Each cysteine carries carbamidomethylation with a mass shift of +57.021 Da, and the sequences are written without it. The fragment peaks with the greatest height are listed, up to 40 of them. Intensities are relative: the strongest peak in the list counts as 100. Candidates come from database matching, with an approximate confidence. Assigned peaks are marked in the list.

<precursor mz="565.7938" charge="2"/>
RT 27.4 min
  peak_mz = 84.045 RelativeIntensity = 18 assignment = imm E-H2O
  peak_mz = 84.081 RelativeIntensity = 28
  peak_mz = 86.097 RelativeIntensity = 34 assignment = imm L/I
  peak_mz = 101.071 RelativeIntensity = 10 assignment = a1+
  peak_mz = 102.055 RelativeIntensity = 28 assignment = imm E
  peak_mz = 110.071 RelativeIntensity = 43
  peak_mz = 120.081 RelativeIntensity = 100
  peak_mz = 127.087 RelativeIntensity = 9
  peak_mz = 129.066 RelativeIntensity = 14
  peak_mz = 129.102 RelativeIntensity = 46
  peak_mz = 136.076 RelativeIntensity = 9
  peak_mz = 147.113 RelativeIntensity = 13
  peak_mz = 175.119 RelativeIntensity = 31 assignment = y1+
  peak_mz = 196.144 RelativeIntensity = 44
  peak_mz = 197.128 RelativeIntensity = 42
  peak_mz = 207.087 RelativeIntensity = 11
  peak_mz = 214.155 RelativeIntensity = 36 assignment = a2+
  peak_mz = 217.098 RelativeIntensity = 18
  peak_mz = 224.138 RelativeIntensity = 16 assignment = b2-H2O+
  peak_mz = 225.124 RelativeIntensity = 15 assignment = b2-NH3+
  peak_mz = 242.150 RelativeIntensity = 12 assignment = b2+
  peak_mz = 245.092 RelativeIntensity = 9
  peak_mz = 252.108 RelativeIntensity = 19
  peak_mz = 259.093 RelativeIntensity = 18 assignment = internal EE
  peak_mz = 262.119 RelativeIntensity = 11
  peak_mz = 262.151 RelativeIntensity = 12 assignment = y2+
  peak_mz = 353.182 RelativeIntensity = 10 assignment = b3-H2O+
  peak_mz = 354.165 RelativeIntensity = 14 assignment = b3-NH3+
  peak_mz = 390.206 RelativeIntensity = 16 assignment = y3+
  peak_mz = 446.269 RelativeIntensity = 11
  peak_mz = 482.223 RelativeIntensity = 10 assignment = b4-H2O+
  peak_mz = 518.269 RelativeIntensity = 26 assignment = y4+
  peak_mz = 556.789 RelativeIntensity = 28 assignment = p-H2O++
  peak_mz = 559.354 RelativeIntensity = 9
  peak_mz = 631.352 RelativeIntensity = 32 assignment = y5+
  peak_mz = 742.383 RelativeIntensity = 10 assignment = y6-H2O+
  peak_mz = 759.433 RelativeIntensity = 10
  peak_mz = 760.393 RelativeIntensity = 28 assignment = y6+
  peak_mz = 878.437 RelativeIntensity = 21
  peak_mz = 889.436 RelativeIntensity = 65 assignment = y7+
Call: QIEELQQSR 99%
Elemental formula: C46H79N15O18
Monoisotopic mass: 1129.5728 Da
Precursor mass error: +0.3 ppm
Cleavages seen: 7 of 8
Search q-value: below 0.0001
Protein: C1q domain-containing protein (DPMN_087545, A0A9D4KSK7)
Location: 64-72
Organism: Dreissena polymorpha
Neutral mass: 1129.573 Da

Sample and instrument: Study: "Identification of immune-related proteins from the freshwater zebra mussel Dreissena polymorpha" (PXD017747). The sample material stems from Dreissena polymorpha. The peptides result from digestion with trypsin. Instrument of acquisition: Q Exactive HF.